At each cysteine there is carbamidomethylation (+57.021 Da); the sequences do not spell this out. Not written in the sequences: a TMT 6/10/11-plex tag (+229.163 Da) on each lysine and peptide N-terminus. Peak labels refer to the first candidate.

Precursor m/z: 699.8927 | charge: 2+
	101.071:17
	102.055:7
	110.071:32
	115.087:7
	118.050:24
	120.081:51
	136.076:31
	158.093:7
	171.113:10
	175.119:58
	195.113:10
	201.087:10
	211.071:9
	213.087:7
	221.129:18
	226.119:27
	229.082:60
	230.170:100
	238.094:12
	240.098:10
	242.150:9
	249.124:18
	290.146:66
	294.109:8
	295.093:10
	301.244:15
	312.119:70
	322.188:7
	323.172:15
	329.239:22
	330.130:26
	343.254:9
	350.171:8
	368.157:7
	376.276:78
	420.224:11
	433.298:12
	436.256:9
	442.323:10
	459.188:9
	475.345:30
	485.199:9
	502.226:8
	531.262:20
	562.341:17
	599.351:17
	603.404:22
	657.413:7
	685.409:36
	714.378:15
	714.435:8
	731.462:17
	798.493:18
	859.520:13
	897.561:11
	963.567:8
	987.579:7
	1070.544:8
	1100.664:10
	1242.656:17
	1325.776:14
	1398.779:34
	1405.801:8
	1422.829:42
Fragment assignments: 101.071 immonium Q, 158.093 y1-NH3, 175.119 y1, 230.170 tag ion, 290.146 y2, 301.244 a1, 329.239 b1, 442.323 b2, 485.199 y4-NH3, 502.226 y4, 657.413 a4, 685.409 b4, 714.378 y6, 798.493 b5, 897.561 b6, 1070.544 y9, 1398.779 precursor
Possible peptides: {"VLQDLVPDDR": "99%"}
Modified residues: only the fixed ones; Elemental formula: C58[13C]4H104N15[15N]O20; Monoisotopic mass: 1397.7717 Da; Error: -0.6 ppm; Intensity explained: 33%; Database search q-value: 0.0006; Protein: Zinc finger protein 512 (ZNF512, Q96ME7); Neutral mass: 1397.771 Da; Residues whose order the peaks leave open: Q3-D4, P7-D8

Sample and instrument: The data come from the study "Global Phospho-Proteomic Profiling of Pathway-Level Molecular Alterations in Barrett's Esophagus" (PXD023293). The sample was obtained from Homo sapiens. Sample conditions: material: esophageal biopsy; multiplexed: Barrett's esophagus, paired adjacent normal and non-Barrett's control biopsies. Proteins were digested with trypsin. Instrument for these spectra: Q Exactive HF-X. Fragment m/z values are singly charged equivalents where a charge could be assigned, and as recorded otherwise.